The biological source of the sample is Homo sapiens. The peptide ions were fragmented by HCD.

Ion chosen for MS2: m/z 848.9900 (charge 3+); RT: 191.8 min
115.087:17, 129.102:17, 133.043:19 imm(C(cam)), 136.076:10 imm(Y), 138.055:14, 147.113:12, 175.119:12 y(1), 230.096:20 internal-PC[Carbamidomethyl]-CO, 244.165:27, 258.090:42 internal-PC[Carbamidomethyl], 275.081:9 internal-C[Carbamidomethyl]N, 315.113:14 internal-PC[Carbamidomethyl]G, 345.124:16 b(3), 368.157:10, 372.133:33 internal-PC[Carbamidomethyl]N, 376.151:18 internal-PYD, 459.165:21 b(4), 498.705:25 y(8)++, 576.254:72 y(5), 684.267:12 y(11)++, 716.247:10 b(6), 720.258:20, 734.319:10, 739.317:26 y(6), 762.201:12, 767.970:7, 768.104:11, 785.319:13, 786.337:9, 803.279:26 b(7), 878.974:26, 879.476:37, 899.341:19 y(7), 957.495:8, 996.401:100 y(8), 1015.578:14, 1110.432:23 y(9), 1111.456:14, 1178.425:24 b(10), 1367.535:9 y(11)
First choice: SPC[Carbamidomethyl]NPC[Carbamidomethyl]SPYDPC[Carbamidomethyl]NPC[Carbamidomethyl]YPC[Carbamidomethyl]GSR (99%)
Formula: C102H149N31O36S5 | Calculated monoisotopic mass: 2543.9385 Da | Intensity explained: 67% | Bonds covered: 11 of 20 | Observed mass: 2543.948 Da